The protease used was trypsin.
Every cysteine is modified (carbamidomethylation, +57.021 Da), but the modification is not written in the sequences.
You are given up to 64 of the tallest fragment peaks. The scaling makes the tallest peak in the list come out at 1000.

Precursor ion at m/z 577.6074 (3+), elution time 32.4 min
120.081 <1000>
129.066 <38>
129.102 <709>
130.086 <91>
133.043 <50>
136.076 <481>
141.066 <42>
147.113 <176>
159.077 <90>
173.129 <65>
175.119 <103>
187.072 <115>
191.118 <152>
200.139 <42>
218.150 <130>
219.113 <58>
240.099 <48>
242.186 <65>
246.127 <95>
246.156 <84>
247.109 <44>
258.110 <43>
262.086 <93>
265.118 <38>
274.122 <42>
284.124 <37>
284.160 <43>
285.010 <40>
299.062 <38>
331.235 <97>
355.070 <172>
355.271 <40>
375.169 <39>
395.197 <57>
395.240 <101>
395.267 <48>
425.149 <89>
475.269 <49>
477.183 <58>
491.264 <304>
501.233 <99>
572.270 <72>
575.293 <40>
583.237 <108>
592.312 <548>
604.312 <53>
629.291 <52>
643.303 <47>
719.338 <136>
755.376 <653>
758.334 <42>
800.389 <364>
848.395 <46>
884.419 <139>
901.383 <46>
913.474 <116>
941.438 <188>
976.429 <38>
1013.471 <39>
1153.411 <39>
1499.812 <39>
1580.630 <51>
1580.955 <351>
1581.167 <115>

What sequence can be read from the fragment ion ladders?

From precursor m/z 577.6074 and charge 3+, the neutral mass comes to 1729.800 Da.

y series from the C-terminal end, starting value H2O + H+ (19.018):
y1 147.113: +128.095 = K
y2 218.150: +71.037 = A
y3 331.235: +113.085 = L/I
y4 491.264: +160.029 = C(+57.02)
y5 592.312: +101.048 = T
y6 755.376: +163.064 = Y
y7 884.419: +129.043 = E
y8 941.438: +57.019 = G
Between the last y ion and the whole peptide (MH+): 789.37 = unidentified residues

Here is the b series, read from the N-terminus and starting from a proton (1.007):
b2 219.113: +218.106 = a gap that could be A + F
b4 475.269: +256.156 = a gap that could be K + Q
b5 604.312: +129.043 = E
b6 719.338: +115.026 = D
b ion 976.429: +257.091 = a gap that could be C(+57.02) + P, or E + Q

Joining the ladders at b 719.338 and y 941.438: 71.04 = A

These steps get as far as [gap 218.106][gap 256.156]EDAGEYTCLAK, leaving the gaps open. Read L as L or I.

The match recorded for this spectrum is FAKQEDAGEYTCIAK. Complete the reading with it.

218.106: FA, 218.106 by calculation
256.156: KQ, 256.154 by calculation
Its calculated mass is 1729.798 Da, and the precursor gives 1729.800.

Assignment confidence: confident
Marked peaks:
mz,ion
120.081,immonium F
129.066,internal AG
129.102,y(1)-H2O
130.086,y(1)-NH3
133.043,immonium C(cam)
136.076,immonium Y
147.113,y(1)
159.077,internal DA-CO
187.072,internal DA
191.118,a(2)
200.139,y(2)-H2O
218.150,y(2)
219.113,b(2)
240.099,internal QE-H2O
246.127,internal CI-CO
247.109,internal YT-H2O
258.110,internal QE
262.086,internal TC
265.118,internal YT
274.122,internal CI
331.235,y(3)
375.169,internal TCI
425.149,internal YTC
475.269,b(4)
491.264,y(4)
501.233,internal KQED
592.312,y(5)
604.312,b(5)
719.338,b(6)
755.376,y(6)
884.419,y(7)
941.438,y(8)
976.429,b(9)